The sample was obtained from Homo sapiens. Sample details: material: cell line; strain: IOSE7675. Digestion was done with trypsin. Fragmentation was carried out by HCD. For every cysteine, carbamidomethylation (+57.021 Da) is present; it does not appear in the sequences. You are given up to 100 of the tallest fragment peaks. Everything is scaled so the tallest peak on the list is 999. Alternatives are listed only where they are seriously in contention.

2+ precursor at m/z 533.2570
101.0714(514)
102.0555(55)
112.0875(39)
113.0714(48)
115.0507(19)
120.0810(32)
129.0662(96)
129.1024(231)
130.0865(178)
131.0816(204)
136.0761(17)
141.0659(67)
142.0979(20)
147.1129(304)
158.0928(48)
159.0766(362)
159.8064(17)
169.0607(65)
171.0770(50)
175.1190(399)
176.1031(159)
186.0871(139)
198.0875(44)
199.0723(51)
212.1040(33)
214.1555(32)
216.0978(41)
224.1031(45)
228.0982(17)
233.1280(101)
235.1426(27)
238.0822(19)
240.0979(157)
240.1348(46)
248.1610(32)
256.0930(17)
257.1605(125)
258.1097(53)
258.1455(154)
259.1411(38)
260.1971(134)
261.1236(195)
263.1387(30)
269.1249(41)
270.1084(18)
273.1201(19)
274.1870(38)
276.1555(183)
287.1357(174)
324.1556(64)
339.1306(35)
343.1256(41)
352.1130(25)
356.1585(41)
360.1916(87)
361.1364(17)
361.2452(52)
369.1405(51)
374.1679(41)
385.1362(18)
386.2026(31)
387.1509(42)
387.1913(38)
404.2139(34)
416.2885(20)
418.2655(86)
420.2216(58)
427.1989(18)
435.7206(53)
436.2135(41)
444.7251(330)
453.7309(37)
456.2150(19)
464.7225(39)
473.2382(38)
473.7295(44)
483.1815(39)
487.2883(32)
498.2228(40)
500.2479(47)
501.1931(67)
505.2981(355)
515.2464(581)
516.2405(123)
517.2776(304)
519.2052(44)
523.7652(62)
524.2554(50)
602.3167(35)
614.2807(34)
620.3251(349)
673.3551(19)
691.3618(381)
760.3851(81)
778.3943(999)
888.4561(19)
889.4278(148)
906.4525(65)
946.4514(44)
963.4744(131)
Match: TGQSADSGTIK isolated at M+1
Estimated confidence: good
Also possible: -
Chemical formula: C42H73N13O19; Calculated monoisotopic mass: 1063.5146 Da; Intensity explained: 57%; From protein: Golgi-associated PDZ and coiled-coil motif-containing protein (GOPC, Q9HD26); Neutral mass: 1064.499 Da (M+1 peak); Order not shown by the fragments: none
Ions assigned: 101.0714 [immonium Q], 129.1024 [y1-H2O], 130.0865 [y1-NH3], 131.0816 [a2], 141.0659 [b2-H2O], 147.1129 [y1], 158.0928 [int(GQ-CO)], 159.0766 [b2], 186.0871 [int(GQ)], 198.0875 [int(QS-H2O)], 216.0978 [int(QS)], 259.1411 [a3], 260.1971 [y2], 269.1249 [b3-H2O], 270.1084 [b3-NH3], 273.1201 [int(GQS)], 287.1357 [b3], 356.1585 [b4-H2O], 361.1364 [int(SADS)], 361.2452 [y3], 374.1679 [b4], 418.2655 [y4], 444.7251 [y9-H2O²⁺], 453.7309 [y9²⁺], 473.2382 [y10-H2O²⁺], 473.7295 [y10-NH3²⁺], 487.2883 [y5-H2O], 505.2981 [y5], 524.2554 [precursor-NH3²⁺], 602.3167 [y6-H2O], 620.3251 [y6], 673.3551 [y7-H2O], 691.3618 [y7], 760.3851 [y8-H2O], 778.3943 [y8], 889.4278 [y9-NH3], 906.4525 [y9], 946.4514 [y10-NH3], 963.4744 [y10]